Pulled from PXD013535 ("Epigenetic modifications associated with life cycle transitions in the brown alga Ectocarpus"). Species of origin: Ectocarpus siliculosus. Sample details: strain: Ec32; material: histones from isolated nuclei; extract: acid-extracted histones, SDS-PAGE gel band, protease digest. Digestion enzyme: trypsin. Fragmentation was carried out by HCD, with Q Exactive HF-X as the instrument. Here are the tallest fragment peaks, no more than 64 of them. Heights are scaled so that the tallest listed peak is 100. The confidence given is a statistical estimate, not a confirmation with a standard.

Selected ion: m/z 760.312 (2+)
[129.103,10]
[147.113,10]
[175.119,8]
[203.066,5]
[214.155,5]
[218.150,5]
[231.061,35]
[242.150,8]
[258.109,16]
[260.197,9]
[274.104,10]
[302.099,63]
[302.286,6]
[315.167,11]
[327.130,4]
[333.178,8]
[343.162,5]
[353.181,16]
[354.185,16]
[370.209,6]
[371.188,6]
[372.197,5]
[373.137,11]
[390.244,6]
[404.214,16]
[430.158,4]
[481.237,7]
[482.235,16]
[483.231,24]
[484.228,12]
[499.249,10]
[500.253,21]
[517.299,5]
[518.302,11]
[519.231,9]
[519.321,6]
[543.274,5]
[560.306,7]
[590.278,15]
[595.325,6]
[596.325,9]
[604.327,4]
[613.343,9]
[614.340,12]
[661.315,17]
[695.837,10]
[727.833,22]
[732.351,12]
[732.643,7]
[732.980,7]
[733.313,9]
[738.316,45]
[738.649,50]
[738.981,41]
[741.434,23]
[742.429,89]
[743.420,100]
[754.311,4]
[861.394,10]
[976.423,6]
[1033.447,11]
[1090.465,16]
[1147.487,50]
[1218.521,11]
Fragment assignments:
- y1, 147.113
- y4, 404.214
- y6, 590.278
- y7, 661.315
- y8, 732.351
- y9, 861.394
- y10, 976.423
- y11, 1033.447
- y12, 1090.465
- y13, 1147.487
- y14, 1218.521
- b2, 231.061
- b3, 302.099
- b4, 373.137
- b5, 430.158
- y1-18, 129.103
- a2, 203.066
- a3, 274.104
- internal DAA, 258.109
- internal EAAA, 343.162
ID: DDAAGGGDEAAADGAEK
Estimated confidence: near certain
Intensity explained: 32%
Backbone bonds with an ion: 12 of 16
Organism: Ectocarpus siliculosus
Neutral mass: 1518.609 Da
Residues whose order the peaks leave open: A12-D13, G14-E16